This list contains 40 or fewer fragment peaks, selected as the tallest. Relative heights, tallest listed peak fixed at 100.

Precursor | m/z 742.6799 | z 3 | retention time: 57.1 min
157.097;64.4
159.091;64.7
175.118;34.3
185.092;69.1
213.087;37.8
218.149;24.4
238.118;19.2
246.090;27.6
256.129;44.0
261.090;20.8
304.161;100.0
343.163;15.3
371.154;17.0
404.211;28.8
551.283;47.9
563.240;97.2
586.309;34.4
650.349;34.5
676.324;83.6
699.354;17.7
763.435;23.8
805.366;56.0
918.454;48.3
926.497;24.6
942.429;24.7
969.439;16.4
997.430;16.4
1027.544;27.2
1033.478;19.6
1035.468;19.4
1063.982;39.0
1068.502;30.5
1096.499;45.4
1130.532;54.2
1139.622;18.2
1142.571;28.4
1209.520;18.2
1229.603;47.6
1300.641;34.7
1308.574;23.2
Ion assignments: 175.118 (y1 +R), 304.161 (y2 +E), 563.240 (y5 +GSD), 676.324 (y6 +L), 805.366 (y7 +E), 918.454 (y8 +L), 1033.478 (y9 +D), 1130.532 (y10 +P), 942.429 (y16++), 1035.468 (y17++ +W), 1063.982 (y18++ +G), 157.097 (b2 +VG), 586.309 (b5 +WSR), 1096.499 (b9), 1308.574 (b11 +PD), 1068.502 (a9), 185.092 (int. PD-CO), 213.087 (int. PD), 159.091 (immonium W)
Candidate: VGWSRPGC[Nethylmaleimide]QPDLELGSDER
ID confidence: 99%
Alternative assignments: n/a
Elemental formula: C94H144N28O33S; Calculated mass: 2225.0171 Da; Bond coverage: 12 of 18; Species: Rattus norvegicus; Measured neutral mass: 2225.018 Da; Order taken from the database: S4-R5, P6-Q9, G15-D17

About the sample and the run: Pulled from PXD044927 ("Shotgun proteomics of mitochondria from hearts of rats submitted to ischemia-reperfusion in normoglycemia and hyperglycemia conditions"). The sample is from Rattus norvegicus. Sample conditions: material: cardiac mitochondria; treatment: ex vivo ischemia-reperfusion; medium: hyperglycemic Krebs-Henseleit buffer. Digested with trypsin. These spectra were measured on Q Exactive HF.